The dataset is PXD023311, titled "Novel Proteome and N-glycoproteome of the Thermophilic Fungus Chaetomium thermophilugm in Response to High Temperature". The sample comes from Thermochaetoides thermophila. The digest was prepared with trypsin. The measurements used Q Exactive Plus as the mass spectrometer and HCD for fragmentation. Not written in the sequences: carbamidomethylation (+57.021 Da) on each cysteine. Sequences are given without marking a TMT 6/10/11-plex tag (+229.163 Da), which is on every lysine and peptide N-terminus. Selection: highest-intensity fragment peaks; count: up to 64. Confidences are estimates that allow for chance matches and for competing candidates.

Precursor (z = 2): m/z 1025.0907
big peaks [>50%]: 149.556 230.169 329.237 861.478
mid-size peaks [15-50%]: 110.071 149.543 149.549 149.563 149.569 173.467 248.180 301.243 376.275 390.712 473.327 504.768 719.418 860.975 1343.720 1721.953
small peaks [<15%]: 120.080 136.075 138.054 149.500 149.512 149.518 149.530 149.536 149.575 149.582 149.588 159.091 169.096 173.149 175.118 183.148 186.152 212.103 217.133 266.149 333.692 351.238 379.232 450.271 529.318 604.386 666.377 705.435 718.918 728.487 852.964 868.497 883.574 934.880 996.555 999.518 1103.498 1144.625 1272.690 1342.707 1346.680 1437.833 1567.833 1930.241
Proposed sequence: VPPAIAQFQYTLDK
Posterior probability: 99%
Other contenders: none close
Elemental formula: C91[13C]8H155N19[15N]2O25 | Calculated monoisotopic mass: 2048.1712 Da | Mass error: -2.1 ppm | Matched intensity: 37% | Bond coverage: 7 of 13 | Protein: 60S ribosomal protein L8 (CTHT_0042550, G0SAJ9) | Position in protein: 74-87 | Species: Chaetomium thermophilum | Order not shown by the fragments: P2-I5, A6-F8, L12-D13
Fragment annotation: y1 at 376.275, y3 at 604.386, y4 at 705.435, y5 at 868.497, y6 at 996.555, y9 at 1342.707, y13^2+ at 860.975, b1 at 329.237, a1 at 301.243, internal PPA at 266.149, internal PPAI at 379.232, internal PPAIA at 450.271, F immonium at 120.080, Y immonium at 136.075, intact tag at 230.169, y9 M+1 at 1343.720